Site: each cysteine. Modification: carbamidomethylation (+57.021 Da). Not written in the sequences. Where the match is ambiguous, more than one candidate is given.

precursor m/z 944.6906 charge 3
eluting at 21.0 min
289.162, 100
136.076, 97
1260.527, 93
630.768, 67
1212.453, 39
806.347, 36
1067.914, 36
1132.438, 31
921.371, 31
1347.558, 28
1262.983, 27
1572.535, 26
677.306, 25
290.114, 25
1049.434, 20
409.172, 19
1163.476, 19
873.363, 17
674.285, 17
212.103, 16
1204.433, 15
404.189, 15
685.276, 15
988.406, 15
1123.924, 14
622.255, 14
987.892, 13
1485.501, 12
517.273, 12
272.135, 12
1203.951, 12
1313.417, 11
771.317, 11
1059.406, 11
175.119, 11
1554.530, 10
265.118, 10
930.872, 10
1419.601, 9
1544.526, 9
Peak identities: 136.076 [immonium Y] | 175.119 [y1] | 212.103 [PN internal] | 265.118 [YT internal] | 272.135 [y2-NH3] | 289.162 [y2] | 290.114 [b3-H2O] | 404.189 [y3] | 409.172 [b4] | 517.273 [y4] | 622.255 [y10-NH3²⁺] | 630.768 [y10²⁺] | 674.285 [y11²⁺] | 677.306 [y5] | 806.347 [y6] | 921.371 [y7] | 930.872 [y16²⁺] | 987.892 [y17²⁺] | 1049.434 [y8] | 1059.406 [y18-NH3²⁺] | 1067.914 [y18²⁺] | 1123.924 [y19-NH3²⁺] | 1132.438 [y19²⁺] | 1163.476 [y9] | 1212.453 [y20²⁺] | 1260.527 [y10] | 1262.983 [y21²⁺] | 1313.417 [b11] | 1347.558 [y11] | 1485.501 [b13] | 1554.530 [b14-H2O] | 1572.535 [b14]
Peptide: GSYTCECNDGFTASPNQDECLDNR + a sodium ion in place of a proton (+21.982 Da) (site open) (0.90)
Protein: Fibrillin-1 (FBN1, P35555)
Residues: 2312-2335
Taxon: Homo sapiens
Measured neutral mass: 2831.050 Da

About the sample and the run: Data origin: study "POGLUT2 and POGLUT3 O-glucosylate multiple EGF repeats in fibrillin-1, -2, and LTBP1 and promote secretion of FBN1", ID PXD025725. The biological source of the sample is Homo sapiens. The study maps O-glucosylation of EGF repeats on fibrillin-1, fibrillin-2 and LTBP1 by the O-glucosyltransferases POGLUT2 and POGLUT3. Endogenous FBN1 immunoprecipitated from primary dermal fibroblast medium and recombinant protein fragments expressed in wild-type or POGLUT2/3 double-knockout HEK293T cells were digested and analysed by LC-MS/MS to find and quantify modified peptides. Conditions of this sample: strain: HEK293T; material: recombinant protein purified from conditioned medium; genotype: wild type; protein: FBN1 C-terminal fragment. Proteins were digested with trypsin. Fragmentation was carried out by HCD, with Q Exactive as the instrument.